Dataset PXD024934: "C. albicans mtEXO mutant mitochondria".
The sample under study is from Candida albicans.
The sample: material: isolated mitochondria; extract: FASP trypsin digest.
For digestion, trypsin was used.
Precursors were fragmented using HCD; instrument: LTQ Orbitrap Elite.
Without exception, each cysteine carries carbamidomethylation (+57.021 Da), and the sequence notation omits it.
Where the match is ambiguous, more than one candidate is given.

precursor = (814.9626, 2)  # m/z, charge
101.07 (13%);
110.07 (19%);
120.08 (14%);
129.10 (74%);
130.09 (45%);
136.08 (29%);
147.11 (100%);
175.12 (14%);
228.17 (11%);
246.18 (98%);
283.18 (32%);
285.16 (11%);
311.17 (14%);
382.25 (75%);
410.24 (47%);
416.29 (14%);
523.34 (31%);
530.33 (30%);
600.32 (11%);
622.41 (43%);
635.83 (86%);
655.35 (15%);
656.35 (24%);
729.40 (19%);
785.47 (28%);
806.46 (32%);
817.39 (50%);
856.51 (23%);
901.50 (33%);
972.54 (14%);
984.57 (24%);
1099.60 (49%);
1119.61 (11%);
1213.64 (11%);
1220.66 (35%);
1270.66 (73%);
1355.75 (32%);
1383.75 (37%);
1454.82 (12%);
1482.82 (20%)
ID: RGPLVVYAQDNGIVK
Probability correct: 99%
Not ruled out: none in contention
Chemical formula: C73H121N21O21
Calculated mass: 1627.9046 Da
Explained intensity: 68%
Protein match: Large ribosomal subunit protein uL4 (RPL4B, A0A1D8PFV1)
Organism: Candida albicans
Order taken from the database: R1-V5
Labelled peaks: 147.11 = y1 | 246.18 = y2 | 416.29 = y4 | 530.33 = y5 | 523.34 = b5 | 622.41 = b6 | 785.47 = b7 | 856.51 = b8 | 984.57 = b9 | 1099.60 = b10 | 1213.64 = b11 | 1270.66 = b12 | 635.83 = b12++ | 1383.75 = b13 | 1482.82 = b14 | 129.10 = y1-H2O | 130.09 = y1-NH3 | 228.17 = y2-H2O | 1355.75 = a13 | 1454.82 = a14 | 806.46 = precursor-NH3++ | 285.16 = int. NGI | 101.07 = immonium Q | 136.08 = immonium Y